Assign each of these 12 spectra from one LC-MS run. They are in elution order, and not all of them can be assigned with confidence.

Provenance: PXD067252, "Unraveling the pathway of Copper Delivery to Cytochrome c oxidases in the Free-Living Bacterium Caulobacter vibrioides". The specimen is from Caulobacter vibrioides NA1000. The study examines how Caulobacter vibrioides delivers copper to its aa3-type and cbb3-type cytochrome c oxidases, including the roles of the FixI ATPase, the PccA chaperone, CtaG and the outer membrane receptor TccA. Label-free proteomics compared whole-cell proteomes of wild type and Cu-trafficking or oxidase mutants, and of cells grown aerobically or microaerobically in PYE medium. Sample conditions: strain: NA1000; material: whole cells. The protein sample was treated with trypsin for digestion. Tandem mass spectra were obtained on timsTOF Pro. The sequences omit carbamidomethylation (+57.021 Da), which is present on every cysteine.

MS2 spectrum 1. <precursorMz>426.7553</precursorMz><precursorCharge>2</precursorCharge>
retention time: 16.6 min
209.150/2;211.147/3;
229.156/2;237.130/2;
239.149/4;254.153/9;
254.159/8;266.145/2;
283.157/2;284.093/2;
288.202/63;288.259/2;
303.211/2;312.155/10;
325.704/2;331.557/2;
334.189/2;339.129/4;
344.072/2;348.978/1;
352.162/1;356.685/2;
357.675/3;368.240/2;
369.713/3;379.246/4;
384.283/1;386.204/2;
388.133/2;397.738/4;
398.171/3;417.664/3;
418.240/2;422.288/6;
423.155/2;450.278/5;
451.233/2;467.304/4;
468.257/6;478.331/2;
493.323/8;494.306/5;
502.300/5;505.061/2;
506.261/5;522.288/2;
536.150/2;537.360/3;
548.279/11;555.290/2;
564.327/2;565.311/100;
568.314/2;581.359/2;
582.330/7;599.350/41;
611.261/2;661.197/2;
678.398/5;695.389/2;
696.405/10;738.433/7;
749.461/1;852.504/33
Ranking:
1) PRPVDIR - very likely
Modifications: none
Annotated peaks: [(288.202, "y2"), (502.300, "y4"), (599.350, "y5"), (254.159, "b2"), (450.278, "b4"), (565.311, "b5"), (283.157, "b5^2+"), (678.398, "b6"), (386.204, "y3-NH3"), (582.330, "y5-NH3"), (738.433, "y6-NH3"), (369.713, "y6-NH3^2+"), (237.130, "b2-NH3"), (334.189, "b3-NH3"), (548.279, "b5-NH3"), (422.288, "a4"), (418.240, "precursor-NH3^2+"), (852.504, "precursor"), (312.155, "internal PVD"), (468.257, "internal RPVD")]

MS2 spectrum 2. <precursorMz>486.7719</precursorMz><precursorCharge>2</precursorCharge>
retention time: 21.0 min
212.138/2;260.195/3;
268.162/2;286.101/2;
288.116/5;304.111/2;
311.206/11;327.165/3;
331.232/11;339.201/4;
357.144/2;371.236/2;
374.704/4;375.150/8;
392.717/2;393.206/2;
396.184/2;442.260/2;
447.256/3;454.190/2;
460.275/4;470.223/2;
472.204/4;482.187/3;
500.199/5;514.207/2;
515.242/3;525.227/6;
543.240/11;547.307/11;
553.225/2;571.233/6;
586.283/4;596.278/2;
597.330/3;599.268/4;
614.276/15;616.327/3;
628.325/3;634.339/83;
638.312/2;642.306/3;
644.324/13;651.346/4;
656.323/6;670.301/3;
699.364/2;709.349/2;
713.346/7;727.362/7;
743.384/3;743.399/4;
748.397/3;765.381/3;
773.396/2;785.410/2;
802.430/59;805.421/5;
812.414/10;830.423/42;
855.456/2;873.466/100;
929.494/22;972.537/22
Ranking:
1) VAS[-18.0106]VSSEALK - very likely
Modifications: dehydration on S3
Annotated peaks: [(260.195, "y2"), (331.232, "y3"), (460.275, "y4"), (547.307, "y5"), (634.339, "y6"), (802.430, "y8"), (873.466, "y9"), (339.201, "b4"), (642.306, "b7"), (713.346, "b8"), (442.260, "y4-H2O"), (616.327, "y6-H2O"), (785.410, "y8-NH3"), (392.717, "y8-H2O^2+"), (393.206, "y8-NH3^2+"), (855.456, "y9-H2O"), (212.138, "a3"), (311.206, "a4"), (972.537, "precursor"), (286.101, "internal SSE-H2O"), (288.116, "internal SEA"), (304.111, "internal SSE"), (327.165, "internal AS[-18.0106]VS"), (375.150, "internal SSEA")]

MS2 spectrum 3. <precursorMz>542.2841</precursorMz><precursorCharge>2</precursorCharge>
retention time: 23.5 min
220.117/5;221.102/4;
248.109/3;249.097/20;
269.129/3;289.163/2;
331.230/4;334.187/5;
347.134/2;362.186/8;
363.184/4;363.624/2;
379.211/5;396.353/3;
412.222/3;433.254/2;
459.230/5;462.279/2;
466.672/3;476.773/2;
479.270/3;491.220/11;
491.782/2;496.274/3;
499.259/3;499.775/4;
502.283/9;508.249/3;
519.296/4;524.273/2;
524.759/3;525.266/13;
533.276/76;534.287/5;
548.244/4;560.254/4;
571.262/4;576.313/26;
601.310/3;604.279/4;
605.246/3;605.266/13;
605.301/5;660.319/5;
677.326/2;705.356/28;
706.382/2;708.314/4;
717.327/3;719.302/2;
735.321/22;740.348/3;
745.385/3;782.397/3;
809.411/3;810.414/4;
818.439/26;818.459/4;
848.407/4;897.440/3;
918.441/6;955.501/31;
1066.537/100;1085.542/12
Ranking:
1) QHLEGGMLAK - near certain
Modifications: none
Annotated peaks: [(331.230, "y3"), (462.279, "y4"), (519.296, "y5"), (576.313, "y6"), (705.356, "y7"), (818.439, "y8"), (955.501, "y9"), (379.211, "b3"), (508.249, "b4"), (248.109, "b2-H2O"), (249.097, "b2-NH3"), (362.186, "b3-NH3"), (491.220, "b4-NH3"), (548.244, "b5-NH3"), (604.279, "b6-H2O"), (605.266, "b6-NH3"), (735.321, "b7-H2O"), (848.407, "b8-H2O"), (533.276, "precursor-H2O^2+")]

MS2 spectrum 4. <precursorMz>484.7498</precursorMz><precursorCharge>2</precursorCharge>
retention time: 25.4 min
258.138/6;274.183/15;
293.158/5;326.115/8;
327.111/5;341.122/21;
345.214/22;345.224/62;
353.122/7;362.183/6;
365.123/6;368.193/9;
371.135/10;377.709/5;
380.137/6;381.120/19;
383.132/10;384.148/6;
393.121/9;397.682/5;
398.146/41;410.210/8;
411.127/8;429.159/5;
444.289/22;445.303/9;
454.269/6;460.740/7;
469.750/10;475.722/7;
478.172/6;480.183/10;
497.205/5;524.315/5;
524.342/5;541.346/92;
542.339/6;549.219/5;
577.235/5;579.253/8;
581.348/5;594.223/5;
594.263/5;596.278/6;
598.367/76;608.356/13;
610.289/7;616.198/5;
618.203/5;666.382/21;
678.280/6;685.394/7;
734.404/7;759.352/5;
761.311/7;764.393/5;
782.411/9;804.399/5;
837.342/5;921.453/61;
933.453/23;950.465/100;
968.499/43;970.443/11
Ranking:
1) WN[-17.0265]SGPVAVR - likely
Annotated peaks: [(274.183, "y2"), (345.224, "y3"), (444.289, "y4"), (541.346, "y5"), (598.367, "y6"), (685.394, "y7"), (782.411, "y8"), (371.135, "b3"), (524.315, "y5-NH3"), (581.348, "y6-NH3"), (764.393, "y8-H2O"), (353.122, "b3-H2O"), (411.127, "b4-NH3"), (678.280, "b7-NH3")]

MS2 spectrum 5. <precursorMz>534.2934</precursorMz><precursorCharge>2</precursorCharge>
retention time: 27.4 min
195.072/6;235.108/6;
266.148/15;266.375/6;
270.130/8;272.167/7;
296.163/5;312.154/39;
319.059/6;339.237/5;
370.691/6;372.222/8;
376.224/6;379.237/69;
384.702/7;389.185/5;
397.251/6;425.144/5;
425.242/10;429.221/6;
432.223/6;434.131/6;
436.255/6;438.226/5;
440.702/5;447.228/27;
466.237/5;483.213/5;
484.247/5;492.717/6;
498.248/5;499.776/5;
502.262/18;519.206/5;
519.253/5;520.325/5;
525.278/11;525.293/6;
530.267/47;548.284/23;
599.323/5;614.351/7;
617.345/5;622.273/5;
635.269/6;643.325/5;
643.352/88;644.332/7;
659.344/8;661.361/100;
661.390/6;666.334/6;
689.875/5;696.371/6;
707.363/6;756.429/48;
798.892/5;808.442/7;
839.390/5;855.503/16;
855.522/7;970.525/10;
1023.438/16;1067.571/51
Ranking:
1) PDVILT[-18.0106]GASGR - likely
2) PDVILTGAS[-18.0106]GR - long shot
Annotated peaks for the leading candidate: [(447.228, "y5"), (530.267, "y6"), (643.352, "y7"), (756.429, "y8"), (855.503, "y9"), (970.525, "y10"), (312.154, "b3"), (425.242, "b4"), (429.221, "y5-H2O"), (525.293, "precursor-H2O^2+")]

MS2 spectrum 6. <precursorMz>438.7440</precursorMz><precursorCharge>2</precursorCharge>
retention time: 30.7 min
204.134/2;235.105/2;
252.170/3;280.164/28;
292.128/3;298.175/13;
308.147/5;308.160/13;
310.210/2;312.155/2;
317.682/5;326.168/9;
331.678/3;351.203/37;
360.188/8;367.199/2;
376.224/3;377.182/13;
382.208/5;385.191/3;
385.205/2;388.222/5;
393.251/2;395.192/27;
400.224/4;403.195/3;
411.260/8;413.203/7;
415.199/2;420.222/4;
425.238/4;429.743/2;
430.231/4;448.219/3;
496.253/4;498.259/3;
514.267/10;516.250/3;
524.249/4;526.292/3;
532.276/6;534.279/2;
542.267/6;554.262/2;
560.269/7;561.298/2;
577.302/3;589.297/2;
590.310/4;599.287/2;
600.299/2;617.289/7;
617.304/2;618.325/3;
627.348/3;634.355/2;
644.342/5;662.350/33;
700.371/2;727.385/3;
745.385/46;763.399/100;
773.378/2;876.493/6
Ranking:
1) IET[-18.0106]ISFGK - toss-up
2) IETIS[-18.0106]FGK - long shot
3) IE[-18.0106]TISFGK - long shot
Annotated peaks for the leading candidate: [(204.134, "y2"), (351.203, "y3"), (634.355, "y6"), (317.682, "y6^2+"), (763.399, "y7"), (382.208, "y7^2+"), (326.168, "b3"), (526.292, "b5"), (420.222, "y4-H2O"), (745.385, "y7-H2O"), (308.160, "b3-H2O"), (298.175, "a3"), (429.743, "precursor-H2O^2+"), (430.231, "precursor-NH3^2+"), (292.128, "internal SFG"), (413.203, "internal ET[-18.0106]IS")]

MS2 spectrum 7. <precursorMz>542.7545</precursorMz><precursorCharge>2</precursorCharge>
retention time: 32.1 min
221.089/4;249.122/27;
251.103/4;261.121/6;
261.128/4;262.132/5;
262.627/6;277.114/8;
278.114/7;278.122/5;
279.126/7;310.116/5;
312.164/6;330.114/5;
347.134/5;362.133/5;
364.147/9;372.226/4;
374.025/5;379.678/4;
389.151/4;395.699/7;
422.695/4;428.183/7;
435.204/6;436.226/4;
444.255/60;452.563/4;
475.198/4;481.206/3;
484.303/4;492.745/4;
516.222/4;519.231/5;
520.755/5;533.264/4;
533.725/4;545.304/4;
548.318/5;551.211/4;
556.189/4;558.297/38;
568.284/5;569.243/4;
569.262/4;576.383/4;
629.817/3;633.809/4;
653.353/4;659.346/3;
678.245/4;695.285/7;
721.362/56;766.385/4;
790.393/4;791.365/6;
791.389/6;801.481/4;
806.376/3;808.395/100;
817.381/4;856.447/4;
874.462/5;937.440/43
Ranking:
1) FESYNPATR - near certain
Modifications: none
Annotated peaks: [(444.255, "y4"), (558.297, "y5"), (721.362, "y6"), (808.395, "y7"), (937.440, "y8"), (277.114, "b2"), (364.147, "b3"), (790.393, "y7-H2O"), (791.365, "y7-NH3"), (395.699, "y7-H2O^2+"), (249.122, "a2"), (251.103, "internal SY"), (278.114, "internal YN")]

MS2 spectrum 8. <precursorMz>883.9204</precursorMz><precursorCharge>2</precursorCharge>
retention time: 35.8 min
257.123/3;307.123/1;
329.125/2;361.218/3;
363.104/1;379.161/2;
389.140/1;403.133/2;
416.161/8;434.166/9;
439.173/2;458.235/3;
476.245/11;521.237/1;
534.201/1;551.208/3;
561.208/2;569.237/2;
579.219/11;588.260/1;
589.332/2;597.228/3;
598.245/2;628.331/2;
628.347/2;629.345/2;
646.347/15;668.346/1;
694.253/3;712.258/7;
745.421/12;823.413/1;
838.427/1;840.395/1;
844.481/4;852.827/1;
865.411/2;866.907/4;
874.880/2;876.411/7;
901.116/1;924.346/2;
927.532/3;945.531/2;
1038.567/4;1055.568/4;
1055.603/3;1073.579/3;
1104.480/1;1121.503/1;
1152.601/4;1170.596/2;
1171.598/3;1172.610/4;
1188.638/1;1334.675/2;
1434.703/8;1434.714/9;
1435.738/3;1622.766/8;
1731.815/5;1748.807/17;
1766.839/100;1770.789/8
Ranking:
1) SGGMTYDQT[-18.0106]VVGLDVSR - likely
2) SGGMTYD[-18.0106]QTVVGLDVSR - long shot
Annotated peaks for the leading candidate: [(361.218, "y3"), (476.245, "y4"), (589.332, "y5"), (646.347, "y6"), (745.421, "y7"), (844.481, "y8"), (927.532, "y9"), (1055.568, "y10"), (1170.596, "y11"), (1434.714, "y13"), (1622.766, "y15"), (840.395, "y16^2+"), (434.166, "b5"), (597.228, "b6"), (712.258, "b7"), (1121.503, "b11"), (458.235, "y4-H2O"), (628.347, "y6-H2O"), (1038.567, "y10-NH3"), (1152.601, "y11-H2O"), (416.161, "b5-H2O"), (579.219, "b6-H2O"), (694.253, "b7-H2O"), (1104.480, "b11-NH3"), (569.237, "a6"), (1171.598, "y11 iso1"), (1172.610, "y11 iso2")]

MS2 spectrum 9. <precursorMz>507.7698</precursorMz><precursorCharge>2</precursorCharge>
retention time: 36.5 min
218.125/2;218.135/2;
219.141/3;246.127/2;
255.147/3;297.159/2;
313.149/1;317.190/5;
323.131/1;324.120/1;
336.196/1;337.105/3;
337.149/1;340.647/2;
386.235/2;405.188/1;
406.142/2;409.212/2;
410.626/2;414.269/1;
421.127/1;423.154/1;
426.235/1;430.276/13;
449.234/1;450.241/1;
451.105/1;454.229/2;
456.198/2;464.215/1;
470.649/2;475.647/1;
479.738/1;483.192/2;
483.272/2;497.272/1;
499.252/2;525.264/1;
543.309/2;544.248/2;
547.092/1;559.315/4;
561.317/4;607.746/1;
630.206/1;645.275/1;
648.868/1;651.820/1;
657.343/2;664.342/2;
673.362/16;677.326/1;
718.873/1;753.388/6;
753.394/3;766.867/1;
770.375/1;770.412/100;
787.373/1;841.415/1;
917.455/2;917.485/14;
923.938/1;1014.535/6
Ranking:
1) PFPNEIAAR - near certain
Modifications: none
Annotated peaks: [(317.190, "y3"), (430.276, "y4"), (559.315, "y5"), (673.362, "y6"), (770.412, "y7"), (917.485, "y8"), (753.388, "y7-NH3"), (450.241, "y8-H2O^2+"), (499.252, "precursor-NH3^2+"), (1014.535, "precursor"), (454.229, "internal PNEI"), (525.264, "internal PNEIA")]

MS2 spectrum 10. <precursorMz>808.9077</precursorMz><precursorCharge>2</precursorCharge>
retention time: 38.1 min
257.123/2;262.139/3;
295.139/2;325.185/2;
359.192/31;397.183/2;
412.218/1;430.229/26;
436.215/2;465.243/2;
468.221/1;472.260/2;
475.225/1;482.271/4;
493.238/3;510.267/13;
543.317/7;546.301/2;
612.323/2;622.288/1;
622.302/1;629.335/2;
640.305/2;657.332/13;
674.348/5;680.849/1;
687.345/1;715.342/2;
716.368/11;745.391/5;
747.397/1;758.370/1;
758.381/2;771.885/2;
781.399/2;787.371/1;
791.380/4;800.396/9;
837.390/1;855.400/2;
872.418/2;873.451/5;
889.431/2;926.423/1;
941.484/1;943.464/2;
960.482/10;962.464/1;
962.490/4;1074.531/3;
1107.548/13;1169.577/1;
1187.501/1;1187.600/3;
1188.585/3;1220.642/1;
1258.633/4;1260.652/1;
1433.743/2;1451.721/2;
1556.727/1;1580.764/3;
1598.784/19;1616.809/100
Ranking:
1) GQAT[-18.0106]GLFSQAMIAPDK - very likely
Modifications: dehydration on T4
Annotated peaks: [(262.139, "y2"), (359.192, "y3"), (430.229, "y4"), (543.317, "y5"), (674.348, "y6"), (745.391, "y7"), (873.451, "y8"), (960.482, "y9"), (1107.548, "y10"), (1220.642, "y11"), (680.849, "y13^2+"), (716.368, "y14^2+"), (257.123, "b3"), (397.183, "b5"), (510.267, "b6"), (657.332, "b7"), (872.418, "b9"), (943.464, "b10"), (1187.600, "b12"), (1258.633, "b13"), (412.218, "y4-H2O"), (771.885, "y15-NH3^2+"), (493.238, "b6-NH3"), (640.305, "b7-NH3"), (855.400, "b9-NH3"), (1169.577, "b12-H2O"), (482.271, "a6"), (629.335, "a7"), (800.396, "precursor-NH3^2+"), (1616.809, "precursor"), (325.185, "internal AT[-18.0106]GL")]

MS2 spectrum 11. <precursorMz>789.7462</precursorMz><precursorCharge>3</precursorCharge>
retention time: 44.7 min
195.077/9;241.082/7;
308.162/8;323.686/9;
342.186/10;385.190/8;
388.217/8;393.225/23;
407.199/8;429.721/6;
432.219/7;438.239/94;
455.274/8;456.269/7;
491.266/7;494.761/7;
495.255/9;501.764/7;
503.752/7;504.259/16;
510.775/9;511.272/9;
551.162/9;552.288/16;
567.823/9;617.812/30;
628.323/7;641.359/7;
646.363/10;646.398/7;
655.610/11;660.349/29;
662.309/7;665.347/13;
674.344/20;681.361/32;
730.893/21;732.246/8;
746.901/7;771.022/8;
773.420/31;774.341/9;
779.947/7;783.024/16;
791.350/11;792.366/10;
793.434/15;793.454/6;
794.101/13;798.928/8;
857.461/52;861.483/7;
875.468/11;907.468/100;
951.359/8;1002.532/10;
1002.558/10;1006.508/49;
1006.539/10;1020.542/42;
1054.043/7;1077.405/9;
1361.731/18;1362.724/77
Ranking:
1) HPGAGLIQTMPMIIN[+0.9840]GQTIFAR - likely
2) HPGAGLIQTMPMIINGQ[+0.9840]TIFAR - long shot
Annotated peaks for the leading candidate: [(393.225, "y3"), (907.468, "y8"), (1020.542, "y9"), (510.775, "y9^2+"), (1361.731, "y12"), (681.361, "y12^2+"), (746.901, "y13^2+"), (646.363, "b7"), (323.686, "b7^2+"), (875.468, "b9"), (438.239, "b9^2+"), (1006.508, "b10"), (503.752, "b10^2+"), (552.288, "b11^2+"), (617.812, "b12^2+"), (674.344, "b13^2+"), (730.893, "b14^2+"), (1002.532, "y9-H2O"), (501.764, "y9-H2O^2+"), (857.461, "b9-H2O"), (429.721, "b9-NH3^2+"), (494.761, "b10-H2O^2+"), (495.255, "b10-NH3^2+"), (665.347, "b13-H2O^2+"), (342.186, "internal PMI"), (511.272, "y9^2+ iso1")]

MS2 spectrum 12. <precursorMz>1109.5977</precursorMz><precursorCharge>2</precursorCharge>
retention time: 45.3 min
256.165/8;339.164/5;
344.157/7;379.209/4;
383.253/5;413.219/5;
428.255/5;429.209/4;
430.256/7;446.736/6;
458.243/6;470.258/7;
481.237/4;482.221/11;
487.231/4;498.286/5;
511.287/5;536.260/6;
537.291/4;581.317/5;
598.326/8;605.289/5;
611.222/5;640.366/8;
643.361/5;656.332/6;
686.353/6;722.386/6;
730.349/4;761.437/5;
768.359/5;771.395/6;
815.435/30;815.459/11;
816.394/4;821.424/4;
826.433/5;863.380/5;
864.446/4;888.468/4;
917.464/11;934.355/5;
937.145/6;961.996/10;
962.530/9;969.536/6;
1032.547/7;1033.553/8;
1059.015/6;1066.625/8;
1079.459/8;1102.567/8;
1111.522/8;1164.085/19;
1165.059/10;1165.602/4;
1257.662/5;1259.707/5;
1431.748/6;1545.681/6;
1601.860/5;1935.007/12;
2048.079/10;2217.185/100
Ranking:
1) AVLN[+0.9840]GLAFTVQAAPAAEGFTIR - likely
Annotated peaks: [(722.386, "y6"), (864.446, "y8"), (1032.547, "y10"), (1431.748, "y14"), (1935.007, "y19"), (2048.079, "y20"), (640.366, "b7"), (888.468, "b9"), (1257.662, "b13"), (969.536, "b10-H2O"), (1033.553, "y10 iso1")]